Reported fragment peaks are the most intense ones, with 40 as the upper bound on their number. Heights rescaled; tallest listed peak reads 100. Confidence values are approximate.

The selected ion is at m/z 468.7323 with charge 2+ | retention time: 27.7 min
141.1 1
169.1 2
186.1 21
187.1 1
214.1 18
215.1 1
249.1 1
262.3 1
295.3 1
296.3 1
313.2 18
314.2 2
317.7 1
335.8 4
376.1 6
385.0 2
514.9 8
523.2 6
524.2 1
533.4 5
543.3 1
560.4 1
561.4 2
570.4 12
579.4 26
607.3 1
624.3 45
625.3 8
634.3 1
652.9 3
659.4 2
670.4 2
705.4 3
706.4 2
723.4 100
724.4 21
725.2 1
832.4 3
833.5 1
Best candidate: NVVTM[Oxidation]NSR, high, 99%
Modifications: oxidation on M5 | Chemical formula: C36H65N13O14S | Calculated mass: 935.4495 Da | Share of listed intensity explained: 75% | Bond coverage: 4 of 7 | Measured neutral mass: 935.450 Da | Order not shown by the fragments: N1-V2, N6-R8
Matched peaks:
186.1,a2
214.1,b2
313.2,b3
376.1,y3
523.2,y4
524.2,y4 13C
533.4,a5
561.4,b5
624.3,y5
625.3,y5 13C
705.4,y6-H2O
723.4,y6
724.4,y6 13C

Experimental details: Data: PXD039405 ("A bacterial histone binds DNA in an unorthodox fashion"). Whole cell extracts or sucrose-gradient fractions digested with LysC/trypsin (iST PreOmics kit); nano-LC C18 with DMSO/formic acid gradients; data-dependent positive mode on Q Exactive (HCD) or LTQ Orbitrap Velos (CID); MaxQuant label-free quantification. The proteins had been digested by trypsin. For these spectra the fragmentation method was CID. MS2 resolution: low (0.5 m/z tolerance).